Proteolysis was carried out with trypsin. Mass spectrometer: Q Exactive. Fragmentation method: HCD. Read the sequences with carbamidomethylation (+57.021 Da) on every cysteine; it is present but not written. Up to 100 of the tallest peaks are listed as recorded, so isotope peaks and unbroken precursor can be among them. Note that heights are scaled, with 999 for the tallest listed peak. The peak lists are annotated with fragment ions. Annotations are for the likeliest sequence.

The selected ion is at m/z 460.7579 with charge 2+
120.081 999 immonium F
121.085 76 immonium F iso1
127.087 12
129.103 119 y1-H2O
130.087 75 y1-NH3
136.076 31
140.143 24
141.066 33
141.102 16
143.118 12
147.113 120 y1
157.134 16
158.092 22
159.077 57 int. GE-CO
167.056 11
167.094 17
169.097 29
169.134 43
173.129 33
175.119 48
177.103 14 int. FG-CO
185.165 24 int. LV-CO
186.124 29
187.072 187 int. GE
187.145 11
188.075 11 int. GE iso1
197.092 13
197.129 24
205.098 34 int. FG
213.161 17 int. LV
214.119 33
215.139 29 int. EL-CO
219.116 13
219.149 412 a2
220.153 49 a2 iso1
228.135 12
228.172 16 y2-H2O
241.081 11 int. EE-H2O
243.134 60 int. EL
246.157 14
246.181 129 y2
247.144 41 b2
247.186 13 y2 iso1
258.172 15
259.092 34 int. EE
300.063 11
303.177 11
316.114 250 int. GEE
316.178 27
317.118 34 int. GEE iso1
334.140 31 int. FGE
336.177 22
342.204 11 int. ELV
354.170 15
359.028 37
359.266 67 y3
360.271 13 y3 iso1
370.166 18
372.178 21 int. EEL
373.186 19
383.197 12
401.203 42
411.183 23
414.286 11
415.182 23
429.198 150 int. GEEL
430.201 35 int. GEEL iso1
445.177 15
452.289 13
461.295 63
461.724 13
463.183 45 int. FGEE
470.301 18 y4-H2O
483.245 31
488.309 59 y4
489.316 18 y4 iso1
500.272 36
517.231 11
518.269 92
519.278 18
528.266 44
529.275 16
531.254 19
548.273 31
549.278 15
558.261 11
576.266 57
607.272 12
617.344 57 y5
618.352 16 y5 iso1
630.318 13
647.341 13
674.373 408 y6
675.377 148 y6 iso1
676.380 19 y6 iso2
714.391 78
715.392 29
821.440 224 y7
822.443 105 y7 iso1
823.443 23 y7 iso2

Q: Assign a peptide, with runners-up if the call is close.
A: VFGEELVK (confidence 0.99)